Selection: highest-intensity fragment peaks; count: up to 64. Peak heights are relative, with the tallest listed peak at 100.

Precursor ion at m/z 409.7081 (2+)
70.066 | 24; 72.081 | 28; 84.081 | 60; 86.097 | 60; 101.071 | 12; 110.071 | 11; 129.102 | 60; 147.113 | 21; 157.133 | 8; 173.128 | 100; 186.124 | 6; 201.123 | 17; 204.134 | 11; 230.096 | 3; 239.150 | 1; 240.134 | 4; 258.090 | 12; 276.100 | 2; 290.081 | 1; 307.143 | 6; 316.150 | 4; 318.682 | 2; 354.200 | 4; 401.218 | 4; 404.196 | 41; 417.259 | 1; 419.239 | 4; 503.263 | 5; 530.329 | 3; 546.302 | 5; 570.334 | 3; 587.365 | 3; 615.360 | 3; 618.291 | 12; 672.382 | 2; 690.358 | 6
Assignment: TVDVPC(cam)K
Confidence: 0.95
PTMs: carbamidomethylation on C6
Precursor mass error: +1.5 ppm
Share of listed intensity explained: 71%
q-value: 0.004
Taxon: Capra hircus
Neutral mass: 817.402 Da
Residues the ladder does not order: T1-V2
Ion assignments: y1 = 147.11, y2 = 307.14, y3 = 404.20, y4 = 503.26, y5 = 618.29, b2 = 201.12, b3 = 316.15, y1-18 = 129.10, a2 = 173.13, internal-PC(cam)-28 = 230.10, internal-PC(cam) = 258.09, immonium P = 70.07, immonium V = 72.08, immonium K-17 = 84.08

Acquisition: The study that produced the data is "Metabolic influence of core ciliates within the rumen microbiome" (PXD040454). The analysed material came from Capra hircus. Sample conditions: material: rumen fluid. Digestion was done with trypsin. Data acquired on Q Exactive HF.